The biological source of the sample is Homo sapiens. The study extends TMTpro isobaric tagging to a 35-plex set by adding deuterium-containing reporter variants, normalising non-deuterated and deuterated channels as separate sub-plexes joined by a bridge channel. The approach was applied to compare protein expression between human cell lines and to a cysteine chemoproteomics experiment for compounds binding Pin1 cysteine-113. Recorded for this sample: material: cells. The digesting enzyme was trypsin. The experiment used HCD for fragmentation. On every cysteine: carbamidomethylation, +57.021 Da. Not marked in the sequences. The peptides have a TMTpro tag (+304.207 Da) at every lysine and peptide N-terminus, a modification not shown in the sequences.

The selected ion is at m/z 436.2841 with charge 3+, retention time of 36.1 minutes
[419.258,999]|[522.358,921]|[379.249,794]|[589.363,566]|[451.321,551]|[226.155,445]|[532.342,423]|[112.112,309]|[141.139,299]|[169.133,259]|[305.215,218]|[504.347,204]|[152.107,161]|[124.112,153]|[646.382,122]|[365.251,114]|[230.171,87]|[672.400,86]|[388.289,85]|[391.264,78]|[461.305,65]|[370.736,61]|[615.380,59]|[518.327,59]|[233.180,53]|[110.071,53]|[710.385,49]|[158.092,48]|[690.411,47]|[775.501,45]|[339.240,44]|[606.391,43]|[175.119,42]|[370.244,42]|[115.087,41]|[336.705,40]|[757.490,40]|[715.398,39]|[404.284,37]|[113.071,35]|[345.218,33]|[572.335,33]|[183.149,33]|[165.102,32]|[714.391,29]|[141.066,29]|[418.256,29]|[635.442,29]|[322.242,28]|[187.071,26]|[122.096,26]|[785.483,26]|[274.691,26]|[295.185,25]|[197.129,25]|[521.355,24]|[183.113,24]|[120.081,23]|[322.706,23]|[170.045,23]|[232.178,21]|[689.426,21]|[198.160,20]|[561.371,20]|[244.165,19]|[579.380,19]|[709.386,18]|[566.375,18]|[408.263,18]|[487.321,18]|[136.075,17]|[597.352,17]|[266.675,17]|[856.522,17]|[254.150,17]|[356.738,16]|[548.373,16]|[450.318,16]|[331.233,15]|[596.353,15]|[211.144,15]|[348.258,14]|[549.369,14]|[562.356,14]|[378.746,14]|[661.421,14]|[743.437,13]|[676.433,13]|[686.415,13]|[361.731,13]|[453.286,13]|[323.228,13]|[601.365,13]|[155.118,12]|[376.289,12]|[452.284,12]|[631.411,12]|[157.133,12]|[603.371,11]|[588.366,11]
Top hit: NLGT[Dehydrated]IAK
Match probability: 0.90
Molecular formula: C47[13C]14H105N11[15N]4O15; Calculated monoisotopic mass: 1305.8266 Da; Mass error: +3.0 ppm; Share of listed intensity explained: 60%; Bonds covered: 6 of 6; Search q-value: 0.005; Observed mass: 1305.830 Da; Order not fixed by the main ion series: none
Interpreted peaks: 113.07 (internal GT[Dehydrated]-CO) | 141.07 (internal GT[Dehydrated]) | 169.13 (internal T[Dehydrated]I-CO) | 197.13 (internal T[Dehydrated]I) | 254.15 (internal LGT[Dehydrated]) | 305.22 (cleaved tag) | 379.25 (y5-H2O²⁺) | 391.26 (a1) | 419.26 (b1) | 451.32 (y1) | 504.35 (a2) | 522.36 (y2) | 532.34 (b2) | 561.37 (a3) | 572.34 (b3-NH3) | 589.36 (b3) | 635.44 (y3) | 672.40 (b4) | 757.49 (y5-H2O) | 775.50 (y5) | 785.48 (b5) | 856.52 (b6)